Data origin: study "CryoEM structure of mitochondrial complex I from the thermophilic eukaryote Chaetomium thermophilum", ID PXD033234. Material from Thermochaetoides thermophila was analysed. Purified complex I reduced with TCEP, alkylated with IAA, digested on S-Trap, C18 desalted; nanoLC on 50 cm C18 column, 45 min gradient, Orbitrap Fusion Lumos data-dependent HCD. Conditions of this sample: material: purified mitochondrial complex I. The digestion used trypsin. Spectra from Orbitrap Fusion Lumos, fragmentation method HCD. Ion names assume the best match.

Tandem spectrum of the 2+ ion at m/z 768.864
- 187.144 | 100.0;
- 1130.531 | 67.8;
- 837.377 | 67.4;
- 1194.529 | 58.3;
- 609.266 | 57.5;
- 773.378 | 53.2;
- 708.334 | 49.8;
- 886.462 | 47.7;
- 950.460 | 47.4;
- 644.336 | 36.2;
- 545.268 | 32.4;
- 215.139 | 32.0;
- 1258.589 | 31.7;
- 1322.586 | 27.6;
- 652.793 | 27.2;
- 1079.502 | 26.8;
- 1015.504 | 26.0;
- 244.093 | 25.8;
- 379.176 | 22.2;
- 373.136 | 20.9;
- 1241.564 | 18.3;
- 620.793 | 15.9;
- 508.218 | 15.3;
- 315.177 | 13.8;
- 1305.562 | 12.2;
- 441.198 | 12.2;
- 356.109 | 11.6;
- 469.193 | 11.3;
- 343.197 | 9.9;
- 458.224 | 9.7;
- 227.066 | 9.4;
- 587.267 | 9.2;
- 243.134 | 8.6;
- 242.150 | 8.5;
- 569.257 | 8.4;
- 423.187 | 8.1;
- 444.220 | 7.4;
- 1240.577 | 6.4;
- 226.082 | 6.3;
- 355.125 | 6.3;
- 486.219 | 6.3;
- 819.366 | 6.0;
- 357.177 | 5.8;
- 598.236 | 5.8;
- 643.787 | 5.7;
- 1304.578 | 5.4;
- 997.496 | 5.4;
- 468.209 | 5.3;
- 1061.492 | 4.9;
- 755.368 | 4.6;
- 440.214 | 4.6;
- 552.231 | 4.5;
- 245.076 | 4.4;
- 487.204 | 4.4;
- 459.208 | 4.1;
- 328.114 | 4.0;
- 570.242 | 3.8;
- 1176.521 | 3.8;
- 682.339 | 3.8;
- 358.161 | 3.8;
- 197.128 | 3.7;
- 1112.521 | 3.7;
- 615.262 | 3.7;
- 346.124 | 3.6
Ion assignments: y3 +GM[+15.9949]R 379.176; y4 +E 508.218; y5 +T 609.266; y6 +V 708.334; y7 +E 837.377; y8 +L 950.460; y9 +E 1079.502; y10 +D 1194.529; y11 +Q 1322.586; b2 +TL 215.139; b3 +Q 343.197; b4 +D 458.224; b5 +E 587.267; y3-CH4SO 315.177; y4-CH4SO 444.220; y5-CH4SO 545.268; y6-CH4SO 644.336; y7-CH4SO 773.378; y7-H2O 819.366; y8-CH4SO 886.462; y9-CH4SO 1015.504; y9-H2O 1061.492; y10-CH4SO 1130.531; y10-H2O 1176.521; y11-CH4SO 1258.589; y11-H2O 1304.578; y11-NH3 1305.562; y11-H2O 2+ 652.793; b2-H2O 197.128; b4-H2O 440.214; b4-NH3 441.198; b5-H2O 569.257; b5-NH3 570.242; b6-H2O 682.339; a2 187.144; internal DE-H2O 227.066; internal LQ 242.150; internal EL 243.134; internal QD 244.093; internal DE 245.076; internal QDE-H2O 355.125; internal LQD 357.177; internal DEL 358.161; internal QDE 373.136; internal EVTE 459.208; internal LQDE 486.219; internal DELE 487.204
Putative IDs:
1) TLQDELEVTEGM[+15.9949]R | secure
PTMs: oxidation on M12 | Explained intensity: 89% | From protein: Mitochondrial heat shock protein 60-like protein (CTHT_0006080, G0RYB3) | Location: 208-220 | Taxon: Chaetomium thermophilum | Observed mass: 1535.713 Da | Order not shown by the fragments: T1-L2, G11-R13